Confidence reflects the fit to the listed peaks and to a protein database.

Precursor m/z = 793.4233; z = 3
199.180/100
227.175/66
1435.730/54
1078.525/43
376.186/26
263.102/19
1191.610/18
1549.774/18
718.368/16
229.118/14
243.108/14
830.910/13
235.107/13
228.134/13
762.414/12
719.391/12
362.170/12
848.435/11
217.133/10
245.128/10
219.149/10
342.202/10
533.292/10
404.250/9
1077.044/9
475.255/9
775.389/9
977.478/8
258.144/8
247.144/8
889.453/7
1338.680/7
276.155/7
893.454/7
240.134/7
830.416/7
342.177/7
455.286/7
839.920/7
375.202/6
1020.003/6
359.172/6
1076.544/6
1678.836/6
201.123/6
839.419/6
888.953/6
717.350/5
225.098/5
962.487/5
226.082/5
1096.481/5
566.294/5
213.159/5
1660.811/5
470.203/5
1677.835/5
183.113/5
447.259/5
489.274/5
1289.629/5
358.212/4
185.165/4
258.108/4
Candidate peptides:
#1 LLLDFVQNPFITEESVEKEK	confident, 99%
Elemental formula: C109H172N24O35
Error: +2.7 ppm
Explained intensity: 88%
Bonds covered: 16 of 19
Protein's organism: Acetivibrio thermocellus
Observed mass: 2377.248 Da
Residues whose order the peaks leave open: S15-V16, E19-K20
Peak annotations: y2 = 276.155, y3 = 404.250, y4 = 533.292, y6 = 719.391, y7 = 848.435, y8 = 977.478, y9 = 1078.525, y10 = 1191.610, y11 = 1338.680, y12 = 1435.730, y12^2 = 718.368, y13 = 1549.774, y13^2 = 775.389, y14 = 1677.835, y14^2 = 839.419, y15^2 = 888.953, y16^2 = 962.487, y17^2 = 1020.003, y18^2 = 1076.544, b2 = 227.175, b4 = 455.286, y2-H2O = 258.144, y14-NH3 = 1660.811, y14-NH3^2 = 830.910, a2 = 199.180, internal-LD-CO = 201.123, internal-PF-CO = 217.133, internal-FV-CO = 219.149, internal-VQ = 228.134, internal-LD = 229.118, internal-DF-CO = 235.107, internal-QN = 243.108, internal-PF = 245.128, internal-FV = 247.144, internal-DF = 263.102, internal-VQN = 342.177, internal-LLD = 342.202, internal-PFI = 358.212, internal-NPF = 359.172, internal-DFV = 362.170, internal-FVQ = 375.202, internal-LDF = 376.186, internal-LDFV = 475.255, y14^2 isotope = 839.920, y15^2 isotope = 889.453, y18^2 isotope = 1077.044, y14 isotope = 1678.836

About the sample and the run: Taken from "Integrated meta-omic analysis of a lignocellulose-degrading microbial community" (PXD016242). Experimental condition: organism: SEM1b microbial consortium (Ruminiclostridium thermocellum, Coprothermobacter proteolyticus, Methanothermobacter thermautotrophicus and others); material: cells from culture; medium: spruce cellulose medium; time: 18 h. Digestion protease: trypsin. Peptides were fragmented with HCD and the spectra were recorded on Q Exactive.